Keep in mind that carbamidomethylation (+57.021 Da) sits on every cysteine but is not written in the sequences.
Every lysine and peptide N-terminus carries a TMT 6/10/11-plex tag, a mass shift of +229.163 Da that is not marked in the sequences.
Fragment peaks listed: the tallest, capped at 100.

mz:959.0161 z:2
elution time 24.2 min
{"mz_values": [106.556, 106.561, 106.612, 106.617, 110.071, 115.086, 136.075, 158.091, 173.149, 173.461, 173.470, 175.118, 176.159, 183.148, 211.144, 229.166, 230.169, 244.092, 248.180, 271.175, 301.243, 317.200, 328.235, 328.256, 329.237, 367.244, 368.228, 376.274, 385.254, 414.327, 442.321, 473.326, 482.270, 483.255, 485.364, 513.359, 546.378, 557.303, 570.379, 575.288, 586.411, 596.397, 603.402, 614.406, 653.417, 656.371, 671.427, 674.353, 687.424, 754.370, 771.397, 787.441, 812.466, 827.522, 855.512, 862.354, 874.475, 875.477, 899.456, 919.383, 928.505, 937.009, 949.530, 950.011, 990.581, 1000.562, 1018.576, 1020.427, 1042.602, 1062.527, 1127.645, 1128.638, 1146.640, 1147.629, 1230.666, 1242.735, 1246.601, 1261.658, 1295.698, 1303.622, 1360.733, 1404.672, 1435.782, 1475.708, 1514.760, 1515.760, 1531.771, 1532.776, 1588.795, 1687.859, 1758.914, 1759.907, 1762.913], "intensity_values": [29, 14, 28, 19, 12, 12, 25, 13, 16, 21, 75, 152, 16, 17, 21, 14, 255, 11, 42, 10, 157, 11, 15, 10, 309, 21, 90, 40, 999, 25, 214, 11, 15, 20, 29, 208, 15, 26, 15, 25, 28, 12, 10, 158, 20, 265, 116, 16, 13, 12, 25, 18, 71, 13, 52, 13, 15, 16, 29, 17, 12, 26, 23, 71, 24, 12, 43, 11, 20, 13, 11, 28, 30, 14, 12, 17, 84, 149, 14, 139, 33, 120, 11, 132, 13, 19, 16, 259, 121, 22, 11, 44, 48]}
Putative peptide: VLATGPSYQDVGDPLR [0.99]
Elemental formula: C82[13C]4H138N21[15N]O27
Mass error: -1.6 ppm
Cleavages seen: 12 of 15
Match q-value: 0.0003
Source protein: Anthranilate synthase component I-like protein (CTHT_0045450, G0S9D5)
Species: Chaetomium thermophilum
Measured neutral mass: 1916.018 Da
Order not fixed by the main ion series: P6-S7, G12-D13, P14-L15
Ion assignments: Imm-Y at 136.075, y1-NH3 at 158.091, y1 at 175.118, int. PL-CO at 183.148, int. PL at 211.144, cleaved tag at 230.169, int. QD at 244.092, y2-NH3 at 271.175, a1 at 301.243, b1 at 329.237, y3-H2O at 367.244, y3-NH3 at 368.228, y3 at 385.254, a2 at 414.327, b2 at 442.321, y4-H2O at 482.270, y4-NH3 at 483.255, a3 at 485.364, b3 at 513.359, y5 at 557.303, a4 at 586.411, b4-H2O at 596.397, b4 at 614.406, b5-H2O at 653.417, y6 at 656.371, b5 at 671.427, y7-NH3 at 754.370, y7 at 771.397, a7 at 827.522, b7 at 855.512, y8 at 899.456, precursor-H2O^2 at 950.011, a8 at 990.581, b8-H2O at 1000.562, b8 at 1018.576, y9 at 1062.527, b9 at 1146.640, y11 at 1246.601, b10 at 1261.658, y12 at 1303.622, b11 at 1360.733, y13 at 1404.672, y14 at 1475.708, b13-H2O at 1514.760, b13-NH3 at 1515.760, b13 at 1532.776, y15 at 1588.795

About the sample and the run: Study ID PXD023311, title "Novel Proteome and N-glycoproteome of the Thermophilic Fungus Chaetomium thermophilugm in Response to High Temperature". The biological material was derived from Thermochaetoides thermophila. Sample conditions: strain: CGMCC 3.17990; material: mycelium; medium: CCM medium; time: 3 days growth; temperature: 30, 50 and 55 °C mixed in one TMT set; fraction: 1. For digestion, trypsin was used. MS instrument: Q Exactive Plus | fragmentation: HCD.